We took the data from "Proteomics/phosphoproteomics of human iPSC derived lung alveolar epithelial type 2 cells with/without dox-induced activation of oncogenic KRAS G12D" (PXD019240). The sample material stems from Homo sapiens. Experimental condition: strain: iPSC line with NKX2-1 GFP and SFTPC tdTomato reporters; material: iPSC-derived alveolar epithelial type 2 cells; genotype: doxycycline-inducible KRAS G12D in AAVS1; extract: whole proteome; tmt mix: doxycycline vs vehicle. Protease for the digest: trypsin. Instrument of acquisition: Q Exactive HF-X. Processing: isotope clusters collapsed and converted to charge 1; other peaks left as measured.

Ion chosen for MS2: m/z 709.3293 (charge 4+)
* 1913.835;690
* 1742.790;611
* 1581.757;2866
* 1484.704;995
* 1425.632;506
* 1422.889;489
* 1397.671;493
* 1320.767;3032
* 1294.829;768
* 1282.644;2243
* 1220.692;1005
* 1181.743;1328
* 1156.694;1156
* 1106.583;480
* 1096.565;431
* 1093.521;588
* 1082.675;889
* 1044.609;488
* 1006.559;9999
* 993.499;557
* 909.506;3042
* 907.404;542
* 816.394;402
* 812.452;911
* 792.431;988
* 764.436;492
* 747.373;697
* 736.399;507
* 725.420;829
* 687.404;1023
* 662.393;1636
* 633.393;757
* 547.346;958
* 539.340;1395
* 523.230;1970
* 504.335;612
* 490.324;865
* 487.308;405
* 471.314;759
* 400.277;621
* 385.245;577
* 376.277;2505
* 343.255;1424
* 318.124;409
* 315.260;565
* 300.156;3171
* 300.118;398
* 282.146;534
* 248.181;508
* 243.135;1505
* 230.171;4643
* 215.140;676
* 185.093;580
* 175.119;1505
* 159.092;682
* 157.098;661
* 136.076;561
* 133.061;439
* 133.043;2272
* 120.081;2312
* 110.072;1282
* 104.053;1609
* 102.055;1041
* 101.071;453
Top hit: [TMT6plex]-LFGNMEGDC[Carbamidomethyl]PSDWK[TMT6plex]TDSTC[Carbamidomethyl]R (confident, 99%)
PTMs: a TMT 6/10/11-plex tag on the N-terminus, carbamidomethylation on C9, a TMT 6/10/11-plex tag on K14 and carbamidomethylation on C19
Theoretical neutral mass: 2833.2875 Da
Error: +0.2 ppm
Matched intensity: 38%
Species: Homo sapiens
Stretches of unproven order: N4-M5, G7-D8, K14-D16, S17-C19
Peak annotations: 102.055: imm(E), 104.053: imm(M), 120.081: imm(F), 133.043: imm(C(cam)), 159.092: imm(W), 175.119: y1, 230.171: cleaved tag, 300.118: int(PSD), 315.260: a1, 318.124: y2-NH3, 343.255: b1, 490.324: b2, 523.230: y4, 547.346: b3, 764.436: a5, 792.431: b5, 1093.521: b8, 1096.565: y7, 1282.644: y8, 1397.671: y9, 1484.704: y10, 1581.757: y11, 1913.835: y14